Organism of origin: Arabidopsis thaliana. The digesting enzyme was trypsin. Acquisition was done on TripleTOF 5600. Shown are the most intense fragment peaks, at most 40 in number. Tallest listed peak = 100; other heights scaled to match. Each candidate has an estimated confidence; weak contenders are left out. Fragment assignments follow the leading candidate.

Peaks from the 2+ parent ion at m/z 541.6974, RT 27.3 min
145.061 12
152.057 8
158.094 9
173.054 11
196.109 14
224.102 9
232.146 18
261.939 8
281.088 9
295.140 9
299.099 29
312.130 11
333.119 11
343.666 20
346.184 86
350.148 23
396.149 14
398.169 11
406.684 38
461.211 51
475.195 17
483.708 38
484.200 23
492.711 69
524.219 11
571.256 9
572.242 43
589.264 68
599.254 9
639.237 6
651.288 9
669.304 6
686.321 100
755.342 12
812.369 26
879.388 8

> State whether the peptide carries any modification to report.
Yes; phosphorylation on S4.

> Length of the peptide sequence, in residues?
It has 10 residues.

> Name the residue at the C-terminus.
R, arginine.

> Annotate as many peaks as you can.
ion	m/z
y3 +NGR	346.184
y4 +D	461.211
y5 +Q	589.264
y5(2+)	295.140
y6 +P	686.321
y6(2+)	343.666
b2 +DG	173.054
y1-17	158.094
y5-18	571.256
y5-17	572.242
y6-17	669.304
y7-98	755.342
y8-98	812.369
y8-98(2+)	406.684
b4-98	299.099
b5-98	396.149
b6-98	524.219
b7-98	639.237
a2	145.061
precursor-98(2+)	492.711

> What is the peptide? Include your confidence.
DGGS[Phospho]PQDNGR
Probability: 0.99

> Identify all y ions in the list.
y3, y4, y5 and y6.

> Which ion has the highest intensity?
Identity of m/z 686.321: y6 - the last 6 residues (PQDNGR), charge 1+.

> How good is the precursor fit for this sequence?
m/z calculated: 541.6986. Resulting error: -2.2 ppm.

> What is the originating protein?
Serine/arginine-rich splicing factor RS2Z33 (RS2Z33, Q8VYA5), residues 242 to 251 (not unique: other genes encoding it, 2).